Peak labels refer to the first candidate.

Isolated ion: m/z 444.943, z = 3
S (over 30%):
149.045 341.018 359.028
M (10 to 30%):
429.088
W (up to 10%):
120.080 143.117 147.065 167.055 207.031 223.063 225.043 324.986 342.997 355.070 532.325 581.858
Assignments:
532.325  y8^2
581.858  y9^2
143.117  a2
120.080  F immonium
Candidate: AVVIYVPFRLR (uncertain)

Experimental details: The analysed material came from Arabidopsis thaliana. Proteins were cut into peptides with trypsin. MS/MS on Orbitrap Exploris 480, fragmentation by HCD.